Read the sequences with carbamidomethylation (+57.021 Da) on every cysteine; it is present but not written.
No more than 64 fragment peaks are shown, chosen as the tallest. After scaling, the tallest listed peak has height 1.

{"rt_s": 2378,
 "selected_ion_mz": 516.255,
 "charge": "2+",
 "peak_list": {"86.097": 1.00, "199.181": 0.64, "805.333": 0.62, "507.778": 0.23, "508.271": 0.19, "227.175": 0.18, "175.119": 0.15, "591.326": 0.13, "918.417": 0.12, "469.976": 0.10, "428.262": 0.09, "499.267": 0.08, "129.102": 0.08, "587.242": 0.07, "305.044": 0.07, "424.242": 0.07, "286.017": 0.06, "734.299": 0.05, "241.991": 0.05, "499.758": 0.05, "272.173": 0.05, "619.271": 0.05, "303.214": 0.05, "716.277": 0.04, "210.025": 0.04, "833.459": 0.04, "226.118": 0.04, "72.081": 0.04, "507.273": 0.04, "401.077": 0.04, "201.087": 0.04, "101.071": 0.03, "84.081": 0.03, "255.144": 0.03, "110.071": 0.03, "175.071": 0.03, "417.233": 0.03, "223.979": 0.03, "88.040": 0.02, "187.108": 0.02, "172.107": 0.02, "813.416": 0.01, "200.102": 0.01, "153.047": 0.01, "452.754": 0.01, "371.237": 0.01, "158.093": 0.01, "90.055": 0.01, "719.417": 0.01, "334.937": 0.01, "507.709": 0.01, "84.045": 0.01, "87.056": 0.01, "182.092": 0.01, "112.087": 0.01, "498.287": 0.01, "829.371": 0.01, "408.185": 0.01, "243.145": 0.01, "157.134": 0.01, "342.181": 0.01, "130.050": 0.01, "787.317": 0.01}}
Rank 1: IIADREDEA (99%)
Modifications: none
Calculated monoisotopic mass: 1030.4931 Da
Bonds covered: 6 of 8
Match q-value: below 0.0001
Source protein: Cell division ATP-binding protein FtsE (ftsE, Q9I6C0)
Species: Pseudomonas aeruginosa
Precursor neutral mass: 1030.495 Da
Stretches of unproven order: R5-D7
Ions assigned:
Imm-E-H2O 84.05
Imm-L/I 86.10
Imm-D 88.04
y1 90.06
Imm-R-NH3 112.09
a2 199.18
y2-H2O 201.09
b2 227.18
y5 619.27
y6-H2O 716.28
y6 734.30
y7-H2O 787.32
y7 805.33
b7 813.42
y8 918.42

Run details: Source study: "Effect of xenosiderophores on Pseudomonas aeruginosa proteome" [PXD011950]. The specimen is from Pseudomonas aeruginosa PAO1. Sample conditions: strain: PAO1; material: cell lysate; medium: iron-starvation medium. Digestion protease: trypsin. Acquired on Q Exactive.